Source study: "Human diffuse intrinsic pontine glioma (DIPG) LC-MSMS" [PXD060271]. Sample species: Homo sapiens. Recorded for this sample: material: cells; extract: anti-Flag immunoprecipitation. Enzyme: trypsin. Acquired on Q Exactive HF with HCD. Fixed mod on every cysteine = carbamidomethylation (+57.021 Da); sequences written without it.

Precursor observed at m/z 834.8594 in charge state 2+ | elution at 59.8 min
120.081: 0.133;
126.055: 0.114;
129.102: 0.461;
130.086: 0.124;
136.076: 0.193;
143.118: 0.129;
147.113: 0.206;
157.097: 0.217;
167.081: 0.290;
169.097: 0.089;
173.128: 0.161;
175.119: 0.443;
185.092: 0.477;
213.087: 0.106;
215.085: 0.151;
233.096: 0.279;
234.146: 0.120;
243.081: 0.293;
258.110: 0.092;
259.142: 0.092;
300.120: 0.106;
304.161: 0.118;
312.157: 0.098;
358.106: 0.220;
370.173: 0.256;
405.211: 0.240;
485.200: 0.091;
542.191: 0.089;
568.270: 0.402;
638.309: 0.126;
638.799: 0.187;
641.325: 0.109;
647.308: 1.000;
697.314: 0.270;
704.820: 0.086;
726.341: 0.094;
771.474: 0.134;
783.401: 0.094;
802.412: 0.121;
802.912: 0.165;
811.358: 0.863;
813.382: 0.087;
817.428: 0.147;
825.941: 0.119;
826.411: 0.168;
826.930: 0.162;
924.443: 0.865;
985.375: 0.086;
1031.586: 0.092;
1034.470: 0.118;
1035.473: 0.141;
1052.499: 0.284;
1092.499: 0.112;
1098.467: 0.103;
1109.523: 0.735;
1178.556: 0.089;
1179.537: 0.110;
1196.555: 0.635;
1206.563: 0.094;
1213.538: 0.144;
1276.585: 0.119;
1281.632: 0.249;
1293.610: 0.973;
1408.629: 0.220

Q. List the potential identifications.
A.
- EMDPSGQLNEYTER (99%)

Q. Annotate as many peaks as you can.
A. y1 at 175.119, y2 at 304.161, y3 at 405.211, y4 at 568.270, y5 at 697.314, y6 at 811.358, y7 at 924.443, y8 at 1052.499, y9 at 1109.523, y10 at 1196.555, y11 at 1293.610, y11++ at 647.308, y12 at 1408.629, y12++ at 704.820, y8-NH3 at 1035.473, y9-NH3 at 1092.499, y10-NH3 at 1179.537, y11-NH3 at 1276.585, y11-NH3++ at 638.799, b2-H2O at 243.081, b3-H2O at 358.106, b5-H2O at 542.191, a2 at 233.096, internal PS-CO at 157.097, internal PS-H2O at 167.081, internal PS at 185.092, internal DP at 213.087, internal DPS at 300.120, internal PSGQ at 370.173, immonium Y at 136.076

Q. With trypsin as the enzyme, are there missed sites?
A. No site was missed.